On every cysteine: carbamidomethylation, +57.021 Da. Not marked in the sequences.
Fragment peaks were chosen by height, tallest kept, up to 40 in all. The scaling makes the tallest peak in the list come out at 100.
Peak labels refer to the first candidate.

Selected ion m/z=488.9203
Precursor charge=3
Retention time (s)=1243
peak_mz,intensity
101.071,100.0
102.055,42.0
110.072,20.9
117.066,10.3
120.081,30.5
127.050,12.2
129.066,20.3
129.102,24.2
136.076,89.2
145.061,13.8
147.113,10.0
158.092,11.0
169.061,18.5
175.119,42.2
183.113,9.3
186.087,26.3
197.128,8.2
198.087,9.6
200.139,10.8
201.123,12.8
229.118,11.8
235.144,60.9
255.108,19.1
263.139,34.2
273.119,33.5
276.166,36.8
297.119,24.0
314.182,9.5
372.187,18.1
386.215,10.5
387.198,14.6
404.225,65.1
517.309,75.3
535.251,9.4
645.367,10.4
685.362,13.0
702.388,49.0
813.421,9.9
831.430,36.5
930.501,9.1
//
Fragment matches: imm. Q (101.071), imm. E (102.055), a2 (117.066), b2-H2O (127.050), imm. Y (136.076), b2 (145.061), y1-NH3 (158.092), y1 (175.119), internal GQ (186.087), internal VE-CO (201.123), internal VE (229.118), internal VY-CO (235.144), b3-H2O (255.108), internal VY (263.139), b3 (273.119), y2 (276.166), y5-H2O++ (314.182), b4 (372.187), y3-H2O (386.215), y3-NH3 (387.198), y3 (404.225), y4 (517.309), b5 (535.251), y5 (645.367), y6-NH3 (685.362), y6 (702.388), y7-H2O (813.421), y7 (831.430), y8 (930.501)
Putative IDs: {"GSQVYVEGQLQTR": "99%"}
PTMs: none
Monoisotopic mass: 1463.7369 Da
Matched intensity: 83%
Cleavages seen: 11 of 12
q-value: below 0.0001
Organism: Aliivibrio salmonicida
Precursor neutral mass: 1463.739 Da

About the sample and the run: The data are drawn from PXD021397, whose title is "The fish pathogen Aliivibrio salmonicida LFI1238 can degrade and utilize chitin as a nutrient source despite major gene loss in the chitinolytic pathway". The sample analysed here came from Aliivibrio salmonicida LFI1238. Sample details: strain: LFI1238; medium: minimal medium with 1% beta-chitin as sole carbon source; time: mid-exponential phase. The peptides result from digestion with trypsin. The mass spectrometer used was Q Exactive, with HCD as the fragmentation method.